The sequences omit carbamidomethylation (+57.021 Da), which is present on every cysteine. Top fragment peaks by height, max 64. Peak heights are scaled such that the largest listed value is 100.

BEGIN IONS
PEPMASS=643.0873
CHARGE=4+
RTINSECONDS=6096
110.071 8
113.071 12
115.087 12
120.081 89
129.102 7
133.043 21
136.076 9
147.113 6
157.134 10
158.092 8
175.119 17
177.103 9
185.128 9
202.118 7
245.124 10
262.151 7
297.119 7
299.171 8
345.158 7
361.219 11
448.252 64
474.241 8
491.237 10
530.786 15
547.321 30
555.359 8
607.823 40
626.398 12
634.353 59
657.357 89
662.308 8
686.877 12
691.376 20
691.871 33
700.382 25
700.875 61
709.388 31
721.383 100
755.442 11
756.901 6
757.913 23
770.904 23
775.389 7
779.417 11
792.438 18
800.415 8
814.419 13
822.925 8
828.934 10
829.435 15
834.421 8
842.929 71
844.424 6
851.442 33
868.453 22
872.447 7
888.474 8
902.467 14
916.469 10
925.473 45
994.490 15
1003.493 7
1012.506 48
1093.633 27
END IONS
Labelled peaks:
m/z 175.119: y1
m/z 262.151: y2
m/z 361.219: y3
m/z 448.252: y4
m/z 547.321: y5
m/z 634.353: y6
m/z 721.383: y7
m/z 868.453: y8
m/z 925.473: y9
m/z 1012.506: y10
m/z 474.241: b9^2
m/z 530.786: b10^2
m/z 607.823: b12^2
m/z 657.357: b13^2
m/z 700.875: b14^2
m/z 779.417: b15^2
m/z 822.925: b16^2
m/z 851.442: b17^2
m/z 158.092: y1-17
m/z 245.124: y2-17
m/z 994.490: y10-18
m/z 691.871: b14-18^2
m/z 770.904: b15-17^2
m/z 814.419: b16-17^2
m/z 842.929: b17-17^2
m/z 916.469: b18-17^2
m/z 1003.493: b20-17^2
m/z 120.081: immonium F
Potential peptides:
#1 RGFSANSARLPGVSR[+0.9840]SGFSSVSVSR (prob. 99%)
Modified residues: citrullination on R15
Precursor mass error: +1.7 ppm
Share of listed intensity explained: 69%
Organism: Homo sapiens

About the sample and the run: The sample under study is from Homo sapiens. Experimental condition: material: stimulated saliva; extract: LysC and trypsin digest; method: nano-LC C18 reversed phase, Q Exactive HF, top12 DDA HCD. Protease for the digest: trypsin. Spectra were acquired by HCD fragmentation.